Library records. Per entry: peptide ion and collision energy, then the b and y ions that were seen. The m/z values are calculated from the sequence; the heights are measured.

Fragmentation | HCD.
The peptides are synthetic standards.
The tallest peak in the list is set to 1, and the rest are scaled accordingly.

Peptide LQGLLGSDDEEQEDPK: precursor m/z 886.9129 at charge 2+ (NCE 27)
(147.113 0.02) [y1+]
(242.150 0.36) [b2+]
(244.166 0.45) [y2+]
(299.171 0.53) [b3+]
(359.193 0.05) [y3+]
(412.255 0.33) [b4+]
(488.235 0.04) [y4+]
(525.340 0.09) [b5+]
(582.361 0.02) [b6+]
(616.294 0.05) [y5+]
(624.747 0.01) [y11++]
(669.393 0.01) [b7+]
(681.289 0.08) [y12++]
(737.831 0.02) [y13++]
(745.336 0.05) [y6+]
(766.342 0.04) [y14++]
(784.420 0.01) [b8+]
(830.371 0.07) [y15++]
(874.379 0.06) [y7+]
(899.447 0.02) [b9+]
(989.406 0.09) [y8+]
(1028.490 0.01) [b10+]
(1104.433 0.12) [y9+]
(1157.532 0.02) [b11+]
(1191.465 0.18) [y10+]
(1248.486 1.00) [y11+]
(1285.591 0.01) [b12+]
(1361.570 0.55) [y12+]
(1414.633 0.01) [b13+]
(1474.654 0.05) [y13+]
(1529.660 0.10) [b14+]
(1531.676 0.39) [y14+]

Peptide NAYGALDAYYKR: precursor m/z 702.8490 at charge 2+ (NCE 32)
(175.119 0.23) [y1+]
(186.087 0.42) [b2+]
(303.214 0.04) [y2+]
(349.151 0.23) [b3+]
(406.172 0.07) [b4+]
(466.277 0.09) [y3+]
(477.209 0.06) [b5+]
(528.777 0.14) [y9++]
(610.309 0.23) [y10++]
(629.341 0.14) [y4+]
(700.378 0.40) [y5+]
(815.405 0.51) [y6+]
(928.489 0.45) [y7+]
(999.526 0.18) [y8+]
(1056.547 1.00) [y9+]
(1219.611 0.30) [y10+]

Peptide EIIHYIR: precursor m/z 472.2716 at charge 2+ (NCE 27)
(175.119 0.15) [y1+]
(243.134 0.42) [b2+]
(288.203 0.15) [y2+]
(294.666 0.95) [y4++]
(351.208 0.88) [y5++]
(356.218 0.03) [b3+]
(407.750 0.15) [y6++]
(451.266 0.75) [y3+]
(493.277 0.06) [b4+]
(588.325 1.00) [y4+]
(656.340 0.03) [b5+]
(701.409 0.67) [y5+]
(769.424 0.02) [b6+]
(814.493 0.02) [y6+]

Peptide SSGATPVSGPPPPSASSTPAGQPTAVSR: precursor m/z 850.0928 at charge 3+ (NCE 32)
(175.071 0.02) [b2+]
(175.119 0.07) [y1+]
(232.093 0.03) [b3+]
(262.151 0.08) [y2+]
(303.130 0.07) [b4+]
(361.219 0.04) [y3+]
(404.178 0.17) [b5+]
(492.267 0.23) [y10++]
(542.791 0.04) [y11++]
(600.299 0.07) [b7+]
(630.357 0.42) [y6+]
(687.331 0.04) [b8+]
(744.352 0.06) [b9+]
(758.416 0.05) [y7+]
(805.910 0.04) [y17++]
(815.437 0.19) [y8+]
(841.405 0.08) [b10+]
(854.437 0.02) [y18++]
(886.474 0.11) [y9+]
(902.963 0.05) [y19++]
(938.458 0.05) [b11+]
(983.527 1.00) [y10+]
(1084.575 0.06) [y11+]
(1171.607 0.06) [y12+]
(1258.639 0.04) [y13+]
(1290.632 0.04) [b15+]
(1464.697 0.02) [b17+]
(1565.744 0.03) [b18+]

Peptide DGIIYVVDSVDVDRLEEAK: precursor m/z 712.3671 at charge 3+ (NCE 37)
(147.113 0.25) [y1+]
(173.056 0.10) [b2+]
(218.150 0.29) [y2+]
(286.140 1.00) [b3+]
(347.193 0.06) [y3+]
(373.214 0.03) [y6++]
(399.224 0.15) [b4+]
(476.235 0.05) [y4+]
(480.261 0.02) [y8++]
(562.287 0.03) [b5+]
(589.319 0.04) [y5+]
(630.825 0.20) [y11++]
(661.356 0.03) [b6+]
(688.339 0.17) [y12++]
(737.873 0.28) [y13++]
(745.420 0.22) [y6+]
(787.407 0.22) [y14++]
(860.447 0.11) [y7+]
(868.939 0.18) [y15++]
(925.481 0.03) [y16++]
(959.516 0.20) [y8+]
(1074.543 0.35) [y9+]
(1173.611 0.08) [y10+]
(1260.643 0.23) [y11+]
(1375.670 0.32) [y12+]
(1474.738 0.20) [y13+]
(1573.807 0.05) [y14+]

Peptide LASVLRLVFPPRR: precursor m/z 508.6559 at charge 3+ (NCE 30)
(175.119 0.30) [y1+]
(185.128 0.30) [b2+]
(214.640 0.03) [y3++]
(263.166 0.27) [y4++]
(272.160 0.04) [b3+]
(320.711 0.04) [b6++]
(336.701 0.06) [y5++]
(377.253 0.07) [b7++]
(428.273 0.17) [y3+]
(525.326 0.27) [y4+]
(577.369 0.09) [y9++]
(626.904 0.09) [y10++]
(640.414 0.12) [b6+]
(670.420 1.00) [y11++]
(672.394 0.10) [y5+]
(675.424 0.06) [b12++]
(705.938 0.71) [y12++]
(753.498 0.11) [b7+]
(852.567 0.19) [b8+]
(999.635 0.10) [b9+]

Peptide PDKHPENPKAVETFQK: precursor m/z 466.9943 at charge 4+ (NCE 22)
(147.113 0.07) [y1+]
(213.087 0.07) [b2+]
(239.624 0.04) [b4++]
(262.147 0.01) [y4++]
(275.171 0.02) [y2+]
(341.182 0.10) [b3+]
(348.514 0.08) [b9+++]
(352.672 0.06) [b6++]
(372.193 0.06) [b10+++]
(376.203 0.04) [y6++]
(405.216 0.14) [b11+++]
(409.693 0.06) [b7++]
(411.721 0.03) [y7++]
(422.240 0.04) [y3+]
(448.230 0.06) [b12+++]
(458.220 0.15) [b8++]
(463.245 1.00) [y12+++]
(478.241 0.14) [b4+]
(481.912 0.05) [b13+++]
(508.932 0.08) [y13+++]
(522.267 0.14) [b9++]
(523.287 0.10) [y4+]
(524.295 0.05) [y9++]
(530.935 0.02) [b14+++]
(551.630 0.12) [y14+++]
(557.786 0.05) [b10++]
(573.621 0.03) [b15+++]
(581.317 0.05) [y10++]
(589.972 0.21) [y15+++]
(652.330 0.11) [y5+]
(694.364 0.08) [y12++]
(722.365 0.04) [b13++]
(751.398 0.04) [y6+]
(795.899 0.05) [b14++]
(822.436 0.05) [y7+]

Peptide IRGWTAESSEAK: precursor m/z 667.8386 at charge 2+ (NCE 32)
(147.113 0.58) [y1+]
(218.150 0.95) [y2+]
(270.192 0.12) [b2+]
(347.193 0.10) [y3+]
(407.714 0.08) [b7++]
(434.225 0.12) [y4+]
(451.230 0.04) [b8++]
(513.293 0.06) [b4+]
(521.257 0.23) [y5+]
(611.297 0.02) [y11++]
(614.341 0.11) [b5+]
(650.299 0.28) [y6+]
(685.378 0.21) [b6+]
(721.336 0.07) [y7+]
(814.421 0.48) [b7+]
(822.384 0.09) [y8+]
(901.453 0.21) [b8+]
(988.485 0.27) [b9+]
(1008.463 0.01) [y9+]
(1065.485 0.18) [y10+]
(1117.527 1.00) [b10+]
(1188.564 0.40) [b11+]

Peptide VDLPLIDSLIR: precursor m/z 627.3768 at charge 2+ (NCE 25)
(175.119 0.02) [y1+]
(215.103 0.13) [b2+]
(288.203 0.02) [y2+]
(328.187 0.15) [b3+]
(401.287 0.01) [y3+]
(415.261 0.01) [y7++]
(425.239 0.03) [b4+]
(463.787 1.00) [y8++]
(488.319 0.04) [y4+]
(520.329 0.37) [y9++]
(538.324 0.04) [b5+]
(577.843 0.01) [y10++]
(603.346 0.15) [y5+]
(651.408 0.03) [b6+]
(716.430 0.15) [y6+]
(766.435 0.01) [b7+]
(829.514 0.11) [y7+]
(853.467 0.01) [b8+]
(926.567 0.77) [y8+]
(966.551 0.01) [b9+]
(1039.651 0.05) [y9+]
(1079.635 0.01) [b10+]
(1154.678 0.04) [y10+]

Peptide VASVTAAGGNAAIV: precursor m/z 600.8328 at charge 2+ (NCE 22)
(118.086 0.16) [y1+]
(171.113 0.10) [b2+]
(231.170 0.69) [y2+]
(258.145 0.05) [b3+]
(302.207 0.23) [y3+]
(357.213 0.07) [b4+]
(373.245 0.18) [y4+]
(458.261 0.04) [b5+]
(487.287 0.05) [y5+]
(529.298 0.09) [b6+]
(544.309 0.04) [y6+]
(672.367 0.10) [y8+]
(743.405 0.02) [y9+]
(828.421 0.06) [b10+]
(844.452 0.04) [y10+]
(899.458 0.22) [b11+]
(970.495 1.00) [b12+]
(1083.579 0.08) [b13+]

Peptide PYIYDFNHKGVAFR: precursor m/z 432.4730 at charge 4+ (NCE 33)
(175.119 0.29) [y1+]
(197.116 0.04) [y3++]
(261.123 1.00) [b2+]
(272.161 0.04) [y7+++]
(310.175 0.04) [y8+++]
(322.187 0.41) [y2+]
(339.208 0.06) [y6++]
(359.198 0.08) [y9+++]
(374.207 0.41) [b3+]
(393.224 0.81) [y3+]
(397.540 0.01) [y10+++]
(407.738 0.39) [y7++]
(451.895 0.01) [y11+++]
(464.759 0.29) [y8++]
(492.293 0.15) [y4+]
(538.293 0.35) [y9++]
(549.314 0.95) [y5+]
(595.807 0.37) [y10++]
(618.296 0.02) [b10++]
(677.339 0.44) [y11++]
(677.409 0.24) [y6+]
(733.881 0.06) [y12++]
(814.468 0.11) [y7+]
(928.511 0.05) [y8+]
(1075.580 0.01) [y9+]

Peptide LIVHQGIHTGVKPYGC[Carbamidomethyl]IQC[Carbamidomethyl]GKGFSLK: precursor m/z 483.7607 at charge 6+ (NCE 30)
(147.113 1.00) [y1+]
(227.175 0.51) [b2+]
(260.197 0.13) [y2+]
(347.229 0.13) [y3+]
(368.721 0.15) [y7++]
(448.737 0.51) [y8++]
(512.766 0.16) [y9++]
(538.930 0.30) [y14+++]
(551.319 0.62) [y5+]
(569.308 0.32) [y10++]
(581.629 0.15) [y15+++]
(587.647 0.20) [b16+++]
(633.659 0.20) [y17+++]
(648.383 0.14) [b6+]
(649.323 0.15) [y11++]
(667.341 0.54) [y18+++]
(677.834 0.41) [y12++]
(736.435 0.23) [y7+]
(759.366 0.18) [y13++]
(807.892 0.55) [y14++]
(812.416 0.18) [y22+++]
(896.466 0.17) [y8+]

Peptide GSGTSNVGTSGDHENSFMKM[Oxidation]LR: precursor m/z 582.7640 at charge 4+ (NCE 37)
(145.061 0.54) [b2+]
(175.119 0.57) [y1+]
(202.082 1.00) [b3+]
(288.203 0.16) [y2+]
(303.130 0.11) [b4+]
(435.238 0.24) [y3+]
(523.238 0.20) [y13+++]
(556.920 0.19) [y14+++]
(563.333 0.29) [y4+]
(575.928 0.20) [y15+++]
(654.813 0.53) [y10++]
(694.374 0.22) [y5+]
(740.837 0.17) [y12++]
(784.353 0.61) [y13++]
(834.877 0.27) [y14++]
(841.442 0.16) [y6+]
(863.388 0.82) [y15++]
(912.922 0.13) [y16++]
(928.474 0.19) [y7+]
(1042.517 0.20) [y8+]
(1171.560 0.09) [y9+]

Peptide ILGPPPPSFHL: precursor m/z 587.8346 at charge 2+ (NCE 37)
(132.102 0.01) [y1+]
(227.175 0.12) [b2+]
(269.161 0.11) [y2+]
(284.197 0.05) [b3+]
(300.661 0.01) [y5++]
(349.187 0.19) [y6++]
(381.250 0.01) [b4+]
(397.713 0.23) [y7++]
(416.229 0.03) [y3+]
(446.240 0.20) [y8++]
(503.261 0.03) [y4+]
(600.314 0.21) [y5+]
(697.367 0.90) [y6+]
(794.420 1.00) [y7+]
(891.472 0.13) [y8+]
(948.494 0.17) [y9+]
(1061.578 0.02) [y10+]